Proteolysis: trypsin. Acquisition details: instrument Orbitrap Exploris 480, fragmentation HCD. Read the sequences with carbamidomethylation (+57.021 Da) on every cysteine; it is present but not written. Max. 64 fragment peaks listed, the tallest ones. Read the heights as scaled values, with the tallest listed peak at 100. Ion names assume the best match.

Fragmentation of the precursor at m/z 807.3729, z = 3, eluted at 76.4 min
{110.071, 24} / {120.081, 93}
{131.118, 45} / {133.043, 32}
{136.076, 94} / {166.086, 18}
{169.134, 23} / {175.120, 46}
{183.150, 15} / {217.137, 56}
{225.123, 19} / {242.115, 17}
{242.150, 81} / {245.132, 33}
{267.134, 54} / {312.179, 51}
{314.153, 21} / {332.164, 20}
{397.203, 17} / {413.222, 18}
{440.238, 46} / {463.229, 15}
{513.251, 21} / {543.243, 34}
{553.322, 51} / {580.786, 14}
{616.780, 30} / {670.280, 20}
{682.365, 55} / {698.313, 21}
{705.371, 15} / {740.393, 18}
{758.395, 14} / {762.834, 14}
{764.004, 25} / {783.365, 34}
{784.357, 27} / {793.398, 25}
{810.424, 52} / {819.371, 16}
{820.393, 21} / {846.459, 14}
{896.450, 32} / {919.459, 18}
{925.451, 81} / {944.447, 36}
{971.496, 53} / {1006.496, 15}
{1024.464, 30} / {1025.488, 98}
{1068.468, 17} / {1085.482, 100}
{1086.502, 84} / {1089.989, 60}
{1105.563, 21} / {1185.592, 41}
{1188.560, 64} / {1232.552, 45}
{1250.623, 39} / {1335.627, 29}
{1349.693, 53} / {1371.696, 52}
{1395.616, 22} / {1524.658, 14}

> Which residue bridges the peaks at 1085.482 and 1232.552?
Measured gap 147.070 versus residue mass 147.068: a match to phenylalanine (F).

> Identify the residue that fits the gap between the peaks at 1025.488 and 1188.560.
The gap is 163.072, which matches tyrosine (Y), residue mass 163.063.

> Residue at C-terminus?
R, arginine.

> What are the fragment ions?
175.120 y1 +R, 312.179 y2 +H, 440.238 y3 +Q, 553.322 y4 +L, 682.365 y5 +E, 810.424 y6 +Q, 925.451 y7 +D, 463.229 y7(2+), 1085.482 y8 +C, 543.243 y8(2+), 1232.552 y9 +F, 616.780 y9(2+), 1395.616 y10 +Y, 698.313 y10(2+), 1524.658 y11 +E, 762.834 y11(2+), 819.371 y12(2+) +L, 944.447 y14(2+) +HL, 1024.464 y15(2+) +C, 1089.989 y16(2+) +M, 242.150 b2 +LQ, 670.280 b5 +MCH, 783.365 b6 +L, 896.450 b7 +L, 1025.488 b8 +E, 513.251 b8(2+), 1188.560 b9 +Y, 1335.627 b10 +F, 793.398 y6-NH3, 397.203 y6-NH3(2+), 225.123 b2-NH3, 110.071 imm(H), 120.081 imm(F), 133.043 imm(C(cam)), 136.076 imm(Y)

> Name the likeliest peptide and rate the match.
LQMCHLLEYFCDQELQHR
Probability: 99%

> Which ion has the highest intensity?
It is y8 at m/z 1085.482: the last 8 residues (CDQELQHR), charge 1+.

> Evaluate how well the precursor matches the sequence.
The m/z should be 807.3697 in theory, so the error is +4.0 ppm.

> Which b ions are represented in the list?
b2, b5, b6, b7, b8, b9 and b10.